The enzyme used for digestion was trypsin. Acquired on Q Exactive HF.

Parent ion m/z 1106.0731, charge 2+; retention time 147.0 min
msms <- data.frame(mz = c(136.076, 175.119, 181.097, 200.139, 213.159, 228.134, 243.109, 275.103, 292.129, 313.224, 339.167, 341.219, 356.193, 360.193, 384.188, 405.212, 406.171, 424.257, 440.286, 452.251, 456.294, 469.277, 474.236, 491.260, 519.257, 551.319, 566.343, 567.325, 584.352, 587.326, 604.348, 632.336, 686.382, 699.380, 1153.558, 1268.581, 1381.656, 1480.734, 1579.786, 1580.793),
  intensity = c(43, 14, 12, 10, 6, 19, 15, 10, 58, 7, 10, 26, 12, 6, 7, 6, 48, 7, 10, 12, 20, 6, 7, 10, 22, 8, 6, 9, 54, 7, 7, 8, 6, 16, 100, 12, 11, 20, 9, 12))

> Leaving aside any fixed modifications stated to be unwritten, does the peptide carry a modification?
None.

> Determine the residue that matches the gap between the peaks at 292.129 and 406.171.
It works out to 114.042, which fits asparagine (N) (residue mass 114.043).

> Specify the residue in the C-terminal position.
It is arginine (R).

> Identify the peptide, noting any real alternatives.
1. YQNLLVVIDPNQDDQPALR (confidence 99%)

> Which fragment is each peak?
175.12 (y1) | 456.29 (y4) | 584.35 (y5) | 699.38 (y6) | 1153.56 (y10) | 1268.58 (y11) | 1381.66 (y12) | 1480.73 (y13) | 1579.79 (y14) | 292.13 (b2) | 406.17 (b3) | 519.26 (b4) | 632.34 (b5) | 567.33 (y5-NH3) | 275.10 (b2-NH3) | 491.26 (a4) | 604.35 (a5) | 200.14 (internal NL-CO) | 213.16 (internal LV) | 228.13 (internal NL) | 243.11 (internal QN) | 341.22 (internal NLL) | 356.19 (internal QNL) | 440.29 (internal NLLV) | 469.28 (internal QNLL) | 136.08 (imm. Y) | 1580.79 (y14 M+1)

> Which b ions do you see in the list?
b2, b3, b4 and b5.

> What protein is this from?
Universal stress protein E (uspE, B4ETT2, Proteus mirabilis), residues 4 to 22.

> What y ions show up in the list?
y1, y4, y5, y6, y10, y11, y12, y13 and y14.

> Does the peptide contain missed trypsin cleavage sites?
Zero.